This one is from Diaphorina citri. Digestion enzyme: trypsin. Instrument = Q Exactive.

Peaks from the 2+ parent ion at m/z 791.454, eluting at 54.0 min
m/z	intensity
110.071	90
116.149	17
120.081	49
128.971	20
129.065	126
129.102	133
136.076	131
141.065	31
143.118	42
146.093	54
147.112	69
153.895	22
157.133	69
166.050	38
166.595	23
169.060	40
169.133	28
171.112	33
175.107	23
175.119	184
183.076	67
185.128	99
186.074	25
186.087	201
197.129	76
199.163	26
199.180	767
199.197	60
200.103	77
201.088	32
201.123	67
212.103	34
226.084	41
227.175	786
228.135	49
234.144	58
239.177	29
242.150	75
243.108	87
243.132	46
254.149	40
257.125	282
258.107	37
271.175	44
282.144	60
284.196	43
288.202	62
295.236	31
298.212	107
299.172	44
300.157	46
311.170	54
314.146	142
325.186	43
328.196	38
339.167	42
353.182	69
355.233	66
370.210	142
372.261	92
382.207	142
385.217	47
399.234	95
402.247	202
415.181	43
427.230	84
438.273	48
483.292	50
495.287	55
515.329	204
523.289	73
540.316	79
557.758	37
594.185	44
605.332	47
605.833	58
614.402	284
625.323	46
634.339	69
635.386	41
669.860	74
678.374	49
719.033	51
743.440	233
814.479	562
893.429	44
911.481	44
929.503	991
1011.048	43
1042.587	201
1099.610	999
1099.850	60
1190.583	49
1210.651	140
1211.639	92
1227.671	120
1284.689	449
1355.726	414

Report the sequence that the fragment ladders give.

The precursor ion (m/z 791.454, charge 2+) has a neutral mass of 1580.893 Da.

Stepping through the y ions from the C-terminus, beginning from water plus a proton (19.018):
y1 175.119: +156.101 = R
y2 288.202: +113.083 = L/I
y3 402.247: +114.045 = N
y4 515.329: +113.082 = L/I
y5 614.402: +99.073 = V
y6 743.440: +129.038 = E
y7 814.479: +71.039 = A
y8 929.503: +115.024 = D
y9 1042.587: +113.084 = L/I
y10 1099.610: +57.023 = G
y11 1227.671: +128.061 = Q
y12 1284.689: +57.018 = G
y13 1355.726: +71.037 = A
Remainder from the last y ion to MH+: 226.17 = maybe L/I + L/I

Starting from a proton (1.007), the b series reads from the N-terminus:
b2 227.175: +226.168 = maybe L/I + L/I
b3 298.212: +71.037 = A
b4 355.233: +57.021 = G
b5 483.292: +128.059 = Q
b6 540.316: +57.024 = G

These steps get as far as [226.168]AGQGLDAEVLNLR, leaving the gaps open. L = Leu or Ile.

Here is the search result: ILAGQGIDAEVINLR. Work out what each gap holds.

226.168 = IL (calculated 226.168)
Total: 1580.889 Da calculated, 1580.893 Da from the precursor.

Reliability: 0.99
Labelled peaks:
129.065  int. AG
143.118  int. GI-CO
157.133  int. LA-CO
171.112  int. GI
175.119  y1
183.076  int. AE-H2O
185.128  int. LA
186.087  int. GQ
199.180  a2
201.088  int. AE
227.175  b2
228.135  int. IN
242.150  int. LAG
243.108  int. GQG
257.125  int. AGQ
271.175  y2-NH3
288.202  y2
298.212  b3
299.172  int. QGI
300.157  int. IDA
314.146  int. AGQG
355.233  b4
370.210  int. LAGQ
385.217  y3-NH3
399.234  y7-NH3++
402.247  y3
415.181  int. DAEV
483.292  b5
515.329  y4
523.289  b6-NH3
540.316  b6
605.332  y11-H2O++
605.833  y11-H2O++ isotope
614.402  y5
634.339  y12-NH3++
635.386  b7-H2O
669.860  y13-NH3++
743.440  y6
814.479  y7
929.503  y8
1042.587  y9
1099.610  y10
1210.651  y11-NH3
1227.671  y11
1284.689  y12
1355.726  y13